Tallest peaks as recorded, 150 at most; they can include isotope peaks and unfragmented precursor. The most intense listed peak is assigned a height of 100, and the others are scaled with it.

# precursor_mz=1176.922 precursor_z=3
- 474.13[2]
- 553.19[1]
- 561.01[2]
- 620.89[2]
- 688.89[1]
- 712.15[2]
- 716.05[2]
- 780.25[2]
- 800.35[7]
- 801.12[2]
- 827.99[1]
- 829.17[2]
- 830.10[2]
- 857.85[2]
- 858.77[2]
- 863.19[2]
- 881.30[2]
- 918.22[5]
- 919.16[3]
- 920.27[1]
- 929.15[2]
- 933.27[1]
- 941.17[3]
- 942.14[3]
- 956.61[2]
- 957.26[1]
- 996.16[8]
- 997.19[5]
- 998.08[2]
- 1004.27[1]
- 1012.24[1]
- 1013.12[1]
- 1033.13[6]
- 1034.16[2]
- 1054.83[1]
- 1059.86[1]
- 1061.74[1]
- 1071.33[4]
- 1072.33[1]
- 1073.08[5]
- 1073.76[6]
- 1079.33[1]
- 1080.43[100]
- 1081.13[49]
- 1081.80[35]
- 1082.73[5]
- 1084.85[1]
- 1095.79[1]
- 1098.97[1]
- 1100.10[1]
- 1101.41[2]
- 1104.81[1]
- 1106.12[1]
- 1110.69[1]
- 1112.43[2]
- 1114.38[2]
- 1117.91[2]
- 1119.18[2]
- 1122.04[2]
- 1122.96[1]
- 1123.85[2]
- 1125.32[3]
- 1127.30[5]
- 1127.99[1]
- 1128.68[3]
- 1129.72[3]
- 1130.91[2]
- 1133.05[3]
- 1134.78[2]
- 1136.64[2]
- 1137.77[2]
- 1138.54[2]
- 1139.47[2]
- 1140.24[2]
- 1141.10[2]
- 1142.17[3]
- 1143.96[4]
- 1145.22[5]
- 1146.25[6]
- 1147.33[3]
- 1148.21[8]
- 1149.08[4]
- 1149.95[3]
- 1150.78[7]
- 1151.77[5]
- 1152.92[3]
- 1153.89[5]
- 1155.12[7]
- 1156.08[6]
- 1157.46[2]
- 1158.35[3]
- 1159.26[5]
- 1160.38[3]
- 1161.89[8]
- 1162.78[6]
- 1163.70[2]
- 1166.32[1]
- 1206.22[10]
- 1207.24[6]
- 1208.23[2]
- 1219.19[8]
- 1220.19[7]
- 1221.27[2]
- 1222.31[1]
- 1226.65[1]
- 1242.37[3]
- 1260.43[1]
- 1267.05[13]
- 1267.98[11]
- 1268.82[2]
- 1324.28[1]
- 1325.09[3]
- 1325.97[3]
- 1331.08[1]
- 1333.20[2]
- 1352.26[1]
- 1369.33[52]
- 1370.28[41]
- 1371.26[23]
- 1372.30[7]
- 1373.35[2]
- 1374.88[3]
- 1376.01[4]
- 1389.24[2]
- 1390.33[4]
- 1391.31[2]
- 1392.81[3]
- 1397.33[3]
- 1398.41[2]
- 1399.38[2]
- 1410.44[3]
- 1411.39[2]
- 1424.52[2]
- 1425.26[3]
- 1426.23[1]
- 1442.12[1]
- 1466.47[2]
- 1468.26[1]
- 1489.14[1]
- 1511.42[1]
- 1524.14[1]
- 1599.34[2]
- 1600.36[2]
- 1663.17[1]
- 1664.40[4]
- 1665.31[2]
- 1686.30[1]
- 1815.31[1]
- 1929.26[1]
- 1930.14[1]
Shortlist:
1) VAGGPLGEVTDPLYPGGSFDPLGLAEDPEAFAELK: 90%
Modified residues: none; Formula: C161H242N36O53; Theoretical neutral mass: 3527.7348 Da; Intensity explained: 39%; Bonds covered: 8 of 34; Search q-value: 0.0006; Order taken from the database: V1-V9, P12-L13, P15-L22, G23-L24, E26-K35
What each peak is: y(21)++ at 1080.43, b(14) at 1369.33, b(14) isotope at 1370.28, y(24)++ at 1267.05, b(13) at 1206.22, b(11) at 996.16, y(11) at 1219.19, y(10) at 1148.21, y(22)++ at 1161.89, y(11) isotope at 1220.19, b(13) isotope at 1207.24, b(11) isotope at 997.19, y(10) isotope at 1149.08, y(26)++ at 1374.88, y(13) at 1389.24, b(10) at 881.30

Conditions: Proteolysis: trypsin. Which fragmentation method? CID. MS2 resolution: low (0.5 m/z tolerance).